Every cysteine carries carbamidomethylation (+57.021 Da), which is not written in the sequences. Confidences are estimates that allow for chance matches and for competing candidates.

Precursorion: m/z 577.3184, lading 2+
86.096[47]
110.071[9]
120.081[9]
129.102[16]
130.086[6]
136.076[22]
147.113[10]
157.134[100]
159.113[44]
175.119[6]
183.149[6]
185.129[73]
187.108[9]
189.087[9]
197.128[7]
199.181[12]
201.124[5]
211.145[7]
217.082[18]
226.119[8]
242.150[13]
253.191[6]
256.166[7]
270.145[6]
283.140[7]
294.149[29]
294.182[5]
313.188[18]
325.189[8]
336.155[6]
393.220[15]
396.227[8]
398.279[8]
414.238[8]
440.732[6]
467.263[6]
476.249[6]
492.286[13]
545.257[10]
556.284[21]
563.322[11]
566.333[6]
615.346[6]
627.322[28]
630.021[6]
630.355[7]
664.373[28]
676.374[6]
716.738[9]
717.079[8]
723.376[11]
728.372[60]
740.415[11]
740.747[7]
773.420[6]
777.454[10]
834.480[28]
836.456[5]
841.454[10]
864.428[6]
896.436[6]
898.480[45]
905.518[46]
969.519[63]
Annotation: y1 = 147.113; y2 = 294.149; y3 = 393.220; y4 = 556.284; y5 = 627.322; y6 = 728.372; y7 = 841.454; y8 = 898.480; y9 = 969.519; b2 = 185.129; b3 = 256.166; b4 = 313.188; y1-18 = 129.102; y1-17 = 130.086; y4-64 = 492.286; y5-64 = 563.322; y6-64 = 664.373; y7-64 = 777.454; y8-64 = 834.480; y8-18^2 = 440.732; y9-64 = 905.518; y9-18^2 = 476.249; a2 = 157.134; int. LAG = 242.150; int. TAY = 336.155; immonium L/I = 86.096; immonium Y = 136.076
Call: ALAGLTAYVM[+15.9949]K
Match probability: 99%
Modified residues: oxidation on M10 | Molecular formula: C52H88N12O15S | Calculated mass: 1152.6213 Da | Error: +0.8 ppm | Share of listed intensity explained: 70% | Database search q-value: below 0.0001 | Protein: Ribosomal L1p/L10e family protein (TGME49_314750, A0A125YLK2) | Species: Toxoplasma gondii

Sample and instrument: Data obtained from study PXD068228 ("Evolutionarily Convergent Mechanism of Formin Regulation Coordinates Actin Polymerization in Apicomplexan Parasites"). Organism of origin: Toxoplasma gondii ME49. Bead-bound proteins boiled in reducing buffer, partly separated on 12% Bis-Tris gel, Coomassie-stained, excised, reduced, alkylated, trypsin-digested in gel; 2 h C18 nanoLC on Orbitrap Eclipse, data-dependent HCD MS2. Conditions of this sample: strain: ME49; extract: in-gel tryptic digest. Protein cleavage by trypsin. Instrument used: Orbitrap Eclipse.